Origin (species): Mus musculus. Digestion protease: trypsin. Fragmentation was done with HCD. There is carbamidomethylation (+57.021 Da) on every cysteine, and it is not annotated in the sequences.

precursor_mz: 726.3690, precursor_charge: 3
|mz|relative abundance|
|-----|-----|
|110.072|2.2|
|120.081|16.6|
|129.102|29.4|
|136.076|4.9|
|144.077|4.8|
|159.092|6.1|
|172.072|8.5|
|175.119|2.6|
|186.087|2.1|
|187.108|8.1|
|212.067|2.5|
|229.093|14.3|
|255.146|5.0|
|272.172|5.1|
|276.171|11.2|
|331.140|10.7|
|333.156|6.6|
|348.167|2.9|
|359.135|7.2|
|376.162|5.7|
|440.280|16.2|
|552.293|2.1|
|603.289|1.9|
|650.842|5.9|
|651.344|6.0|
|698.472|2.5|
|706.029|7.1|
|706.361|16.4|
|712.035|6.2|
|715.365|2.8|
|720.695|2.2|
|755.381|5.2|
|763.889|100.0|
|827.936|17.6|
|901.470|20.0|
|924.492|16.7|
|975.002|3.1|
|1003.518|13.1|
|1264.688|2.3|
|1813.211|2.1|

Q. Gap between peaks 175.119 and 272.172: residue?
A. Here the gap is 97.053, a match for proline (P) with its residue mass of 97.053.

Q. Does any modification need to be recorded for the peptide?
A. Reportable modification: yes; carbamylation on the N-terminus.

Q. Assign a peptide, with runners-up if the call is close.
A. (carb)-QGFFKPEYGRPSVSAPNPR
Probability: 85%

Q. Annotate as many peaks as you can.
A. y1 at 175.119, y2 at 272.172, y9 at 924.492, y12(2+) at 650.842, y13(2+) at 715.365, y14(2+) at 763.889, y15(2+) at 827.936, y16(2+) at 901.470, y17(2+) at 975.002, y18(2+) at 1003.518, b1 at 172.072, b2 at 229.093, b3 at 376.162, y2-NH3 at 255.146, y13-H2O(2+) at 706.361, y14-NH3(2+) at 755.381, b2-NH3 at 212.067, b3-NH3 at 359.135, a1 at 144.077, a3 at 348.167, precursor-NH3(3+) at 720.695, internal SV at 187.108, internal FK at 276.171, internal PEYGR at 603.289, immonium F at 120.081, immonium Y at 136.076, y12(2+) iso1 at 651.344

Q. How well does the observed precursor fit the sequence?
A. By calculation the m/z is 726.3677, which means an error of +1.7 ppm.

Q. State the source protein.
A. Valine--tRNA ligase (Vars1, Q9Z1Q9), residues 315 to 333.